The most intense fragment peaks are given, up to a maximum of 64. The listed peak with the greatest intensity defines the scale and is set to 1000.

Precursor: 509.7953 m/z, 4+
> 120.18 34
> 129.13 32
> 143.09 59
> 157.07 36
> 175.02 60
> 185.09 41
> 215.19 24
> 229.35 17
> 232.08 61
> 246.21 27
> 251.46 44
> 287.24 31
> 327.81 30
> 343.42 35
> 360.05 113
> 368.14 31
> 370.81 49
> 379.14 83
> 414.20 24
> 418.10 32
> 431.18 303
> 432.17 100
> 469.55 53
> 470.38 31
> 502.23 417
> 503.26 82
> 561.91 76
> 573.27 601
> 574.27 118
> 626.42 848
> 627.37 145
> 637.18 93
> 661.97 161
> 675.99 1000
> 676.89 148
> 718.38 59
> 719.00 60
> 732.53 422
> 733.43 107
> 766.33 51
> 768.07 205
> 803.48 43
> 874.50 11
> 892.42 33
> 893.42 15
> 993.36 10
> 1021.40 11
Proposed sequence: IVM(+15.99)AAAAKHLTPVTLELGGK - 0.90
Theoretical neutral mass: 2035.1500 Da | Error: +1.0 ppm | Intensity explained: 42% | Bond coverage: 5 of 19 | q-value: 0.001 | Source protein: Aldehyde dehydrogenase, dimeric NADP-preferring (Aldh3a1, P47739) | Taxon: Mus musculus | Observed mass: 2035.152 Da | Residues the ladder does not order: I1-M3, A7-L15, E16-K20
Peak labels: 129.13 y(1)-H2O | 185.09 a(2) | 360.05 b(3) | 431.18 b(4) | 432.17 b(4) M+1 | 502.23 b(5) | 503.26 y(5) | 573.27 b(6) | 574.27 b(6) M+1 | 732.53 y(14)++ | 768.07 y(15)++ | 803.48 y(16)++ | 892.42 b(9)-NH3 | 893.42 b(9)-NH3 M+1

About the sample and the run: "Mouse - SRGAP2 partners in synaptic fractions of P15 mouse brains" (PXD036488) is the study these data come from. Material from Mus musculus was analysed. The study identifies proteins that form complexes with SRGAP2 in developing synapses. Conditions of this sample: strain: Swiss; material: brain synaptic membrane fraction; time: postnatal day 15; extract: co-immunoprecipitation, on-bead tryptic digest. enzyme=trypsin. Acquisition details: instrument Orbitrap Fusion, fragmentation HCD. Expect fragment mass errors of up to 0.5 m/z.